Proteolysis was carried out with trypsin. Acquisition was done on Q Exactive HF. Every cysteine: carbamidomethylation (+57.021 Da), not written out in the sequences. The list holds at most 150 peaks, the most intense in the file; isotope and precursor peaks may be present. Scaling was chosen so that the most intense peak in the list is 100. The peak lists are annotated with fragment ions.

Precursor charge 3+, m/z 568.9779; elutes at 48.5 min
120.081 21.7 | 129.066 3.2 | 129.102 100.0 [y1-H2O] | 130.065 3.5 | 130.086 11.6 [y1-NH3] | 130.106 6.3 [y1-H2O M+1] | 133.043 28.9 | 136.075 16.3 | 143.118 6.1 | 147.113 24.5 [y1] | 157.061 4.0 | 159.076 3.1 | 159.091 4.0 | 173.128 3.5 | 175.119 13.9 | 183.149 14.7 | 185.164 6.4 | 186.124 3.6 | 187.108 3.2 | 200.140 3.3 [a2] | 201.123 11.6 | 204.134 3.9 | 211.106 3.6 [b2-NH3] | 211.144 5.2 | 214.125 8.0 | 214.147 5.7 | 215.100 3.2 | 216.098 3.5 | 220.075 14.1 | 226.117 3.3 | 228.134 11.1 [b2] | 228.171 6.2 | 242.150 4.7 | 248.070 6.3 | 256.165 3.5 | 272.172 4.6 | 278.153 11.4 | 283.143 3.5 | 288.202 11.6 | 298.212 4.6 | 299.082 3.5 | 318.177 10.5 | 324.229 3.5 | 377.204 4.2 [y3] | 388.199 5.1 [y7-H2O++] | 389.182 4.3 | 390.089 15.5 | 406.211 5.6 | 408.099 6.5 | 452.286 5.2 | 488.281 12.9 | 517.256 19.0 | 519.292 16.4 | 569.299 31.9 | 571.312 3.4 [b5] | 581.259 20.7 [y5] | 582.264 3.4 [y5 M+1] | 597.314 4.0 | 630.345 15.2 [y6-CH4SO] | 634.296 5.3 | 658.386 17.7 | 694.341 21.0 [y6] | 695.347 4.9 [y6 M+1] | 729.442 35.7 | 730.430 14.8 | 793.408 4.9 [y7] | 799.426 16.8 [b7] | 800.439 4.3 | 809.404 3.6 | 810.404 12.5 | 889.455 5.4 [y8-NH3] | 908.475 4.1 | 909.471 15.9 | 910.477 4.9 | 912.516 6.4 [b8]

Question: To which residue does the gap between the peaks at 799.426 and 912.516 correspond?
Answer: Measured gap 113.090 versus residue mass 113.084: a match to leucine or isoleucine (L/I).

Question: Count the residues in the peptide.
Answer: Number of residues: 15.

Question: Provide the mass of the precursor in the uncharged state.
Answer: 1703.912 Da [(m/z − 1.00728) × 3].

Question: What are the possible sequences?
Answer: LNTNKVEIVIGM[+15.9949]TEK (prob. 0.99)

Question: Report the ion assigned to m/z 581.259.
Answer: The peak at m/z 581.259 is y5: the last 5 residues (GMTEK), charge 1+.